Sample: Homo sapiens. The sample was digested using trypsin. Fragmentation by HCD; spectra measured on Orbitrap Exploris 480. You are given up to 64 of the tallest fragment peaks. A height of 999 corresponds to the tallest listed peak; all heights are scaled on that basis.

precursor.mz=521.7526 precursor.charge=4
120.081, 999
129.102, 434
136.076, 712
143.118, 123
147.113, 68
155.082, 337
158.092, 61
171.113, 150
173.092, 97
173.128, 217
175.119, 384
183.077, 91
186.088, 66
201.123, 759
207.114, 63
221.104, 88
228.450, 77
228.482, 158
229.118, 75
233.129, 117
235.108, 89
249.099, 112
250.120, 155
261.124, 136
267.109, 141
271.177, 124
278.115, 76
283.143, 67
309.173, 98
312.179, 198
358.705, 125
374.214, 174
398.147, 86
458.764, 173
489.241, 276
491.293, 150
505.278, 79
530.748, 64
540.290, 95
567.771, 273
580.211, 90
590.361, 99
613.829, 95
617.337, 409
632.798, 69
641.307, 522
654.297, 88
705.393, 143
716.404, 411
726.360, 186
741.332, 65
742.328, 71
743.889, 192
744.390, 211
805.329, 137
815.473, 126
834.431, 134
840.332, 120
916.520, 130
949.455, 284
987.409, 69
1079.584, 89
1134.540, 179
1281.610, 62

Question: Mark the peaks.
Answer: F immonium = 120.08, Y immonium = 136.08, y1-NH3+ = 158.09, a2+ = 173.09, int. TV-CO = 173.13, y1+ = 175.12, b2-H2O+ = 183.08, int. TV = 201.12, int. PY-CO = 233.13, int. EH-H2O = 249.10, int. PY = 261.12, int. EH = 267.11, y5++ = 309.17, y6++ = 358.71, y3+ = 374.21, int. MEH = 398.15, y8++ = 458.76, y4+ = 489.24, y9++ = 540.29, y10++ = 613.83, y5+ = 617.34, y6+ = 716.40, y12++ = 743.89, y12++ isotope = 744.39, y7+ = 815.47, b7-H2O+ = 840.33, y8+ = 916.52, b8-H2O+ = 987.41, y9+ = 1079.58

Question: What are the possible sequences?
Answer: EAMEHPYFYTVVKDQAR (99%)

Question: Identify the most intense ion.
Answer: Peak m/z 120.081 -> F immonium: the immonium ion of phenylalanine.

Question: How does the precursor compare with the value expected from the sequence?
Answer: Theory gives m/z 521.7531; the error is then -1.0 ppm.

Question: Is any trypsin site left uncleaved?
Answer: Count: 1. Location: after K13.